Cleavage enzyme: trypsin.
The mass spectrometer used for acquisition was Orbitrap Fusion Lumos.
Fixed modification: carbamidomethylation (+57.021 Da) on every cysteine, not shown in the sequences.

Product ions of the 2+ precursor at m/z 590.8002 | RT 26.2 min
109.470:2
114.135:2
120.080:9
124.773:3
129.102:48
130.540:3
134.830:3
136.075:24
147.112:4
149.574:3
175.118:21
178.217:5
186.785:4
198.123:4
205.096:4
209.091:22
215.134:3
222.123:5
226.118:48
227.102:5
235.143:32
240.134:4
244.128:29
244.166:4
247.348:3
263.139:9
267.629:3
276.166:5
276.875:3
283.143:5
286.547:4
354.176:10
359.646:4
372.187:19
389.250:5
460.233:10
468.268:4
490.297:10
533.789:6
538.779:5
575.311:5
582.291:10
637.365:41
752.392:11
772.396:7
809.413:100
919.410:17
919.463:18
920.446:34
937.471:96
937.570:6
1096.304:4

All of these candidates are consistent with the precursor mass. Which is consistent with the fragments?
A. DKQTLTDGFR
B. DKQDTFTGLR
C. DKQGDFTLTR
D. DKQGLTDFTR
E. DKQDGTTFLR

The answer is C. Ion matches (b and y): 5 for A, 5 for B, 10 for C, 7 for D and 6 for E.

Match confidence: 0.99
Peak annotations:
mz,ion
809.413,y7
937.471,y8
226.118,b2-H2O
637.365,y5
920.446,y8-NH3
244.128,b2
175.118,y1
372.187,b3
919.463,y8-H2O
752.392,y6
460.233,y8-H2O²⁺
582.291,precursor-NH3²⁺
354.176,b3-H2O
490.297,y4
120.080,imm. F
389.250,y3
227.102,b2-NH3
276.166,y2